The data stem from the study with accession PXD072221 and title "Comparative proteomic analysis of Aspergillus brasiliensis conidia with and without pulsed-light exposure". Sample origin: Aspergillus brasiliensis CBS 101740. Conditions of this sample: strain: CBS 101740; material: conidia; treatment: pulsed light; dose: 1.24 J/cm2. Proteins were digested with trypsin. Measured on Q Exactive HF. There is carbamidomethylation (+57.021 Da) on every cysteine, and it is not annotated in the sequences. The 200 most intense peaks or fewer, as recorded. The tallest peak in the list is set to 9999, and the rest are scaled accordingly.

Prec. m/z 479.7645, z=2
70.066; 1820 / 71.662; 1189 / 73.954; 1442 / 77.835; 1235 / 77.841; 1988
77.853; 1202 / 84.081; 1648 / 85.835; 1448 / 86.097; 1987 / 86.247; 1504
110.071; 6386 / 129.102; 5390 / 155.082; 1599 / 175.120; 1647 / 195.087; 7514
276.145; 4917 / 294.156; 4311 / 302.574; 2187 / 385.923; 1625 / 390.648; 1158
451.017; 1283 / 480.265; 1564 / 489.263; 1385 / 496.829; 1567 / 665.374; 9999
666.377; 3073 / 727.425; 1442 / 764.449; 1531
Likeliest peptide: HGVPAPQPR
Est. probability: 90%
Formula: C42H67N15O11; Error: -0.0 ppm; Backbone bonds with an ion: 3 of 8; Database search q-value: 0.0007; Source protein: Stress response protein ish1 (ASPBRDRAFT_125142, A0A1L9UJN0); Residues: 108-116; Precursor neutral mass: 957.514 Da; Residues whose order the peaks leave open: H1-G2, P4-P8
Peak identities:
175.120 y(1)
665.374 y(6)
764.449 y(7)
195.087 b(2)
294.156 b(3)
276.145 b(3)-H2O
70.066 imm(P)
110.071 imm(H)
666.377 y(6) isotope